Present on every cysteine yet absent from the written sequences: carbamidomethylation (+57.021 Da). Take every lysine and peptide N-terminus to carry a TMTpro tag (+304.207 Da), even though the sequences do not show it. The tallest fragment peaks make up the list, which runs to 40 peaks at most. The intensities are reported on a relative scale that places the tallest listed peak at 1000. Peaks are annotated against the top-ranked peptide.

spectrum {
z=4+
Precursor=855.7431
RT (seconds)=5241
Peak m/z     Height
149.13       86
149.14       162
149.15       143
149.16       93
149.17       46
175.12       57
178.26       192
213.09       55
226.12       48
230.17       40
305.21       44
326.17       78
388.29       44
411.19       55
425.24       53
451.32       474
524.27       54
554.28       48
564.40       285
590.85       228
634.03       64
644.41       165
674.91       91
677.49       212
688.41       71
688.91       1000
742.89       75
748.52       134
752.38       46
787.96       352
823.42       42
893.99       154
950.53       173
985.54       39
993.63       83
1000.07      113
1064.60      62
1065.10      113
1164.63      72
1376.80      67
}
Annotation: 451.32 = y1 +K | 564.40 = y2 +L | 677.49 = y3 +L | 748.52 = y4 +A | 993.63 = y7 +GST | 590.85 = b5²⁺ | 1376.80 = b7 +PV | 688.91 = b7²⁺ | 787.96 = b9²⁺ +PT | 893.99 = b11²⁺ +PD | 950.53 = b12²⁺ +L | 1000.07 = b13²⁺ +V | 1064.60 = b14²⁺ +E | 1164.63 = b16²⁺ +AE | 213.09 = internal PD | 226.12 = internal QP | 326.17 = internal PDL | 411.19 = internal PTPD | 425.24 = internal PDLV | 524.27 = internal PTPDL | 554.28 = internal PDLVE | 305.21 = whole tag | 1065.10 = b14²⁺ M+1
Best candidate: GEEKQPVPTPDLVEAEVGSTALLK
Conf.: very high, 99%
Modified residues: only the fixed ones
Molecular formula: C134[13C]21H258N30[15N]6O48
Theoretical neutral mass: 3418.9381 Da
Intensity explained: 73%
Bond coverage: 13 of 23
Protein's organism: Mus musculus
Measured neutral mass: 3418.943 Da

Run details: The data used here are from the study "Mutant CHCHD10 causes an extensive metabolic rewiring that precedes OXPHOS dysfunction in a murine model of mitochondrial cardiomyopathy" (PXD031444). The sample was taken from Mus musculus. Recorded for this sample: material: heart. Protease used: trypsin. Fragmentation: HCD; instrument: Orbitrap Fusion Lumos.